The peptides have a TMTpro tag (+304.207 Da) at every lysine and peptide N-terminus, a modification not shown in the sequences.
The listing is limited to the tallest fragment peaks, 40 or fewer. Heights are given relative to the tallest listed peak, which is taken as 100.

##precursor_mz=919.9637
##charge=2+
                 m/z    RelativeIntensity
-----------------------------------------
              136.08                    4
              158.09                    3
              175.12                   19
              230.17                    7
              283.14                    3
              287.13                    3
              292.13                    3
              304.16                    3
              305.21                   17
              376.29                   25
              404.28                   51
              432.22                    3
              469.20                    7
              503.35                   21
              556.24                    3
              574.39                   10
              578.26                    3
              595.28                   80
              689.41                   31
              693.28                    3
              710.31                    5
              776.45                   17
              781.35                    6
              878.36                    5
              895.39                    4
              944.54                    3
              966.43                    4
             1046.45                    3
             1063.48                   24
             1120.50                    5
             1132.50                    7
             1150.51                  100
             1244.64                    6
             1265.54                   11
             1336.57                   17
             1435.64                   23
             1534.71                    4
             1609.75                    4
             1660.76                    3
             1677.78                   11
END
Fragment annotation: {"y(1)": 175.12, "y(2)": 304.16, "y(3)": 432.22, "y(4)": 595.28, "y(5)": 710.31, "y(6)": 781.35, "y(7)": 895.39, "y(8)": 966.43, "y(9)": 1063.48, "y(10)": 1150.51, "y(11)": 1265.54, "y(12)": 1336.57, "y(13)": 1435.64, "b(1)": 404.28, "b(2)": 503.35, "b(3)": 574.39, "b(4)": 689.41, "b(5)": 776.45, "b(7)": 944.54, "b(10)": 1244.64, "y(1)-NH3": 158.09, "y(2)-NH3": 287.13, "y(4)-NH3": 578.26, "y(5)-NH3": 693.28, "y(7)-NH3": 878.36, "y(9)-NH3": 1046.45, "y(10)-H2O": 1132.50, "a(1)": 376.29, "internal PAN": 283.14, "internal YQ": 292.13, "internal PANAD": 469.20, "Imm-Y": 136.08, "tag ion": 305.21}
Putative IDs:
#1 VVAN[Deamidated]SPANADYQER 99%
PTMs: deamidation on N4
Chemical formula: C72[13C]7H124N20[15N]2O28
Calculated mass: 1837.9131 Da
Matched intensity: 93%
Cleavages seen: 13 of 13
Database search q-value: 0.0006
Measured neutral mass: 1837.913 Da

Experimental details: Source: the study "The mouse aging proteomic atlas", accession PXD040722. Source organism: Mus musculus. Sample conditions: strain: C57BL/6J; genotype: wild type; mixed in run: ages 6, 15, 24 and 30 months. The digest was prepared with trypsin. The peptides were measured on Orbitrap Fusion Lumos.